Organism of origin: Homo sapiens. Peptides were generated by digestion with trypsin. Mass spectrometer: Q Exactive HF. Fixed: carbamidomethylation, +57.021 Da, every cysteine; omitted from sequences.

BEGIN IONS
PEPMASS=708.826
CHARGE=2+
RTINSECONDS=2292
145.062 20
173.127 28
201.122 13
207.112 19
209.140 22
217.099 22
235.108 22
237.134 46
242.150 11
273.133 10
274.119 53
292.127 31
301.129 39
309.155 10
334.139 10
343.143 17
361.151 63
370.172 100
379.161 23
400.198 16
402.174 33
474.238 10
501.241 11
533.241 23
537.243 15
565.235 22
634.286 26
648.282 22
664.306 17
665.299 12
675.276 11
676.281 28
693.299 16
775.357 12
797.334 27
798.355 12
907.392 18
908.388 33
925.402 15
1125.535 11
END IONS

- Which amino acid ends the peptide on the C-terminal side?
  The residue is aspartate (D).

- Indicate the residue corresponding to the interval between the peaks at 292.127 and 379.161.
  The distance between the peaks is 87.034, which fits the residue mass of serine (S), 87.032.

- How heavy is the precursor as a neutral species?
  With 1.00728 as the proton mass, (m/z − 1.00728) × 2 = 1415.637 Da.

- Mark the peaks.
  370.172 = y3, 533.241 = y4, 634.286 = y5, 797.334 = y6, 925.402 = y7, 1125.535 = y9, 145.062 = b2, 292.127 = b3, 379.161 = b4, 907.392 = y7-H2O, 908.388 = y7-NH3, 274.119 = b3-H2O, 361.151 = b4-H2O, 474.238 = b5-H2O, 173.127 = int SI-CO, 201.122 = int SI, 207.112 = int SF-CO, 209.140 = int HV-CO, 217.099 = int SF-H2O, 235.108 = int SF, 237.134 = int HV, 242.150 = int IQ, 273.133 = int YH-CO, 301.129 = int YH, 400.198 = int YHV, 402.174 = int TYH

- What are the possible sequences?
  1. GSFSIQYTYHVD	0.99

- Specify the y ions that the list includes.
  y3, y4, y5, y6, y7 and y9.